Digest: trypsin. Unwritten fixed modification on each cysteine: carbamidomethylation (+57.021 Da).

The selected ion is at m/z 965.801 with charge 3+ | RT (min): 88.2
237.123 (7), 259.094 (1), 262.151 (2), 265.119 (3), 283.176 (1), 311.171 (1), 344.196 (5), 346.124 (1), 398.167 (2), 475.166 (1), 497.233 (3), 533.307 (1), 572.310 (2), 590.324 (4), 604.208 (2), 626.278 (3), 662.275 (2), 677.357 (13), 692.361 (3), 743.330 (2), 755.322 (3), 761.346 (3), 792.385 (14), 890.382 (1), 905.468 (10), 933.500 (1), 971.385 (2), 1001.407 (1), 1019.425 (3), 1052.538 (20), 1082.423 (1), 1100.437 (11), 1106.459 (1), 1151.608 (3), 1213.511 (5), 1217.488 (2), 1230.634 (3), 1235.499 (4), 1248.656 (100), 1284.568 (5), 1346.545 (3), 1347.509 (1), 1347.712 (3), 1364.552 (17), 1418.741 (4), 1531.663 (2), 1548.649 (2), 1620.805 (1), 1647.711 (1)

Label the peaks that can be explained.
262.15: y2 +SR, 533.31: y5 +GTL, 590.32: y6 +G, 677.36: y7 +S, 792.39: y8 +D, 905.47: y9 +L, 1052.54: y10 +F, 1151.61: y11 +V, 1248.66: y12 +P, 1347.71: y13 +V, 1418.74: y14 +A, 265.12: b2 +TY, 662.28: b6, 761.35: b7 +V, 890.38: b8 +E, 1019.43: b9 +E, 1106.46: b10 +S, 1235.50: b11 +E, 1364.55: b12 +E, 1548.65: b14 +IA, 1647.71: b15 +V, 572.31: y6-H2O, 1230.63: y12-H2O, 743.33: b7-H2O, 1001.41: b9-H2O, 1217.49: b11-H2O, 1346.55: b12-H2O, 1347.51: b12-NH3, 1531.66: b14-NH3, 237.12: a2, 259.09: EE internal, 344.20: PVF internal, 346.12: EES internal, 398.17: PDGQ internal, 475.17: EESE internal, 497.23: PDGQV internal, 626.28: PDGQVE internal

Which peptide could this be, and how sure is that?
TYPDGQVEESEEIAVPVFLDSGGTLSR
Conf.: high, 99%

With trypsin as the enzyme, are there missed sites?
Zero.